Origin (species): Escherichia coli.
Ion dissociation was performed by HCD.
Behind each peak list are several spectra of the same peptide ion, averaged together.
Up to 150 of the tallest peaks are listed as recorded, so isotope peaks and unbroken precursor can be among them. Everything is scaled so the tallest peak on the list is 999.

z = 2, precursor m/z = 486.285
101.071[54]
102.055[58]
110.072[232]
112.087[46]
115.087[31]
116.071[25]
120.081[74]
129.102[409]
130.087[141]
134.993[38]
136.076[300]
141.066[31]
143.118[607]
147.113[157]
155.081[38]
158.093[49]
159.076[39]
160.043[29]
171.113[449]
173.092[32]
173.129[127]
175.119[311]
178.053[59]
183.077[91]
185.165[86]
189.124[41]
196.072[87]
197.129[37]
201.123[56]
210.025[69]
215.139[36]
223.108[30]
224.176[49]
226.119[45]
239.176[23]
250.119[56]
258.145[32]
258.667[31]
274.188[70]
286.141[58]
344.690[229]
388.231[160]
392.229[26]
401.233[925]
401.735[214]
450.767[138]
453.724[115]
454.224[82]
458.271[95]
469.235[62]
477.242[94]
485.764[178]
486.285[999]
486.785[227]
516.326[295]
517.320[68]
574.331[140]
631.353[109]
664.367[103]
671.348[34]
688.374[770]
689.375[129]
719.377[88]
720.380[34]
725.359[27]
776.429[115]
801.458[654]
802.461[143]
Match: AVIGDKGGVR
Reliability: 99%
PTMs: none; Molecular formula: C41H74N14O13; Calculated mass: 970.5560 Da; Intensity explained: 64%; Bond coverage: 8 of 9; Protein match: Galactokinase (galK, P0A6T3); Protein positions: 321-330; Residues whose order the peaks leave open: none
Fragment ions: 486.285 -> precursor++, 401.233 -> y8++, 688.374 -> y7+, 801.458 -> y8+, 143.118 -> a2+, 171.113 -> b2+, 175.119 -> y1+, 516.326 -> y5+, 344.690 -> y7++, 486.785 -> precursor++ M+1, 401.735 -> y8++ M+1, 388.231 -> y4+, 802.461 -> y8+ M+1, 450.767 -> y9++, 689.375 -> y7+ M+1, 631.353 -> y6+, 274.188 -> y2+, 286.141 -> int(IGD), 158.093 -> y1-NH3+, 112.087 -> imm. R-NH3, 671.348 -> y7-NH3+, 258.667 -> y5++, 392.229 -> y8-H2O++